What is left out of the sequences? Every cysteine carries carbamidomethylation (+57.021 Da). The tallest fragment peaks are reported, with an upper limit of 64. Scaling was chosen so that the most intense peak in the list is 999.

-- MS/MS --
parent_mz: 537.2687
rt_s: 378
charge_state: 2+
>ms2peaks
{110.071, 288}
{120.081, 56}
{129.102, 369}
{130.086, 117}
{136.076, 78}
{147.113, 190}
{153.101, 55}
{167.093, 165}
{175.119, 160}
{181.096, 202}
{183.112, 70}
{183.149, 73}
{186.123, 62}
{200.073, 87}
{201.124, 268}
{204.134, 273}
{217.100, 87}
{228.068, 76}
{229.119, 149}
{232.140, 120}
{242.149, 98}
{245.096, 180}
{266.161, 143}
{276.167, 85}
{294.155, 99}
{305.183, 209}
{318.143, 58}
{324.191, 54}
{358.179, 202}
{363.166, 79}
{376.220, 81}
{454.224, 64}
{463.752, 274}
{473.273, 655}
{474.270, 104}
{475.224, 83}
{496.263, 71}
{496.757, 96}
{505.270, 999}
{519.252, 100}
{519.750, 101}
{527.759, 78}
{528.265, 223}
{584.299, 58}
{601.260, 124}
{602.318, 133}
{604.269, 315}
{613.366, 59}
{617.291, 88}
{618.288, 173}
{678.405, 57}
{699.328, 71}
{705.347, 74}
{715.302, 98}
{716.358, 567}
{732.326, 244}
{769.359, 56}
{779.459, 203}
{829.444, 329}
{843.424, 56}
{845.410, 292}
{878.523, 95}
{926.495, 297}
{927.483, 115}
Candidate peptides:
- M[+15.9949]PINEPATGK - almost certain, 99%
Chemical formula: C45H76N12O16S | Monoisotopic mass: 1072.5223 Da | Precursor mass error: +0.5 ppm | Intensity explained: 54% | Cleavages seen: 9 of 9 | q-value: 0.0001 | Measured neutral mass: 1072.523 Da | Stretches of unproven order: none
What each peak is: {"y1-H2O": 129.102, "y1-NH3": 130.086, "y1": 147.113, "b2-CH4SO": 181.096, "y2-H2O": 186.123, "y2": 204.134, "a2": 217.100, "b2": 245.096, "y3": 305.183, "b3": 358.179, "y4": 376.220, "y9 2+": 463.752, "y5": 473.273, "parent-CH4SO 2+": 505.270, "parent-H2O 2+": 528.265, "y6-H2O": 584.299, "b5": 601.260, "y6": 602.318, "y7-NH3": 699.328, "y7": 716.358, "b7": 769.359, "y8": 829.444, "y9": 926.495}

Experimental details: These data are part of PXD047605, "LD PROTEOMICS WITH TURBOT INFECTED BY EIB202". Sample organism: Scophthalmus maximus. Recorded for this sample: material: liver lipid droplets; time: 48 hours post-injection; treatment: PBS injection (control). The peptides result from digestion with trypsin. The instrument in this experiment was Q Exactive HF; ions were fragmented by HCD.